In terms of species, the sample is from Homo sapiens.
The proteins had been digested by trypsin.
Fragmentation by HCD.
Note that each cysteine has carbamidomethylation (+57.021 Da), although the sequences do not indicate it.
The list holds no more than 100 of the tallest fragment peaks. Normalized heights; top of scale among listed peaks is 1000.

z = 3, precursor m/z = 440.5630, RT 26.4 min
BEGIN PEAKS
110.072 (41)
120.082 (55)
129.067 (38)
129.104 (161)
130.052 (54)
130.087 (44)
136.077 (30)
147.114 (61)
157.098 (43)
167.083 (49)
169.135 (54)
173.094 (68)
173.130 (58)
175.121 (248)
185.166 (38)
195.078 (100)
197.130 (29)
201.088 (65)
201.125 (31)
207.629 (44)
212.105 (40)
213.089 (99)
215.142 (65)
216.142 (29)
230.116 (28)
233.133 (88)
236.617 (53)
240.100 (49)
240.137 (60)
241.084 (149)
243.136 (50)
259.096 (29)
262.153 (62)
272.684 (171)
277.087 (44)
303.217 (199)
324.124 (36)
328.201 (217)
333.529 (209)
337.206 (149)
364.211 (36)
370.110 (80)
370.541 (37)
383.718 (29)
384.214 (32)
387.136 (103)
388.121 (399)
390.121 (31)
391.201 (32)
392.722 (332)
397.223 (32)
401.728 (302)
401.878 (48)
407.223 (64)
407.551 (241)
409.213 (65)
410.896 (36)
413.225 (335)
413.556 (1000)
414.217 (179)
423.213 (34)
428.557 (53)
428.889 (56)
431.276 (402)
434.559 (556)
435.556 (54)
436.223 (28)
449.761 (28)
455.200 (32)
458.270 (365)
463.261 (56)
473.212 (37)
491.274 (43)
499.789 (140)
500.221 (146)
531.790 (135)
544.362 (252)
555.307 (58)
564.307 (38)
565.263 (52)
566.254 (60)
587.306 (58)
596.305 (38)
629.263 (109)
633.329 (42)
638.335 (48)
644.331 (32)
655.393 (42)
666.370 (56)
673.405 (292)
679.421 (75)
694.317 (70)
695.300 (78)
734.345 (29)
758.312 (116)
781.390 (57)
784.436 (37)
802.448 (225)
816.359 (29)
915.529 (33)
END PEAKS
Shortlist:
- QEM(ox)IEELQKR (0.99)
Modifications: oxidation on M3 | Precursor error: +9.1 ppm | Bond coverage: 9 of 9 | From protein: General transcription and DNA repair factor IIH helicase/translocase subunit XPB (ERCC3, P19447) | Protein positions: 274-283 | Organism: Homo sapiens
Peak labels: y1 175.121 | y3-NH3^2 207.629 | IE-CO internal 215.142 | y3^2 216.142 | a2 230.116 | b2-H2O 240.100 | b2-NH3 241.084 | IE internal 243.136 | EE internal 259.096 | y4^2 272.684 | EM(ox) internal 277.087 | y2 303.217 | y5-H2O^2 328.201 | y5^2 337.206 | b3-H2O 387.136 | b3-NH3 388.121 | y6-H2O^2 392.722 | y6^2 401.728 | y3 431.276 | precursor-H2O^3 434.559 | y7-NH3^2 449.761 | y7^2 458.270 | y8-CH4SO^2 499.789 | b4-H2O 500.221 | y8^2 531.790 | y4 544.362 | y9-CH4SO^2 564.307 | y9-H2O^2 587.306 | y9^2 596.305 | b5-H2O 629.263 | y5-H2O 655.393 | y5 673.405 | b6-H2O 758.312 | y6-H2O 784.436 | y6 802.448 | y7 915.529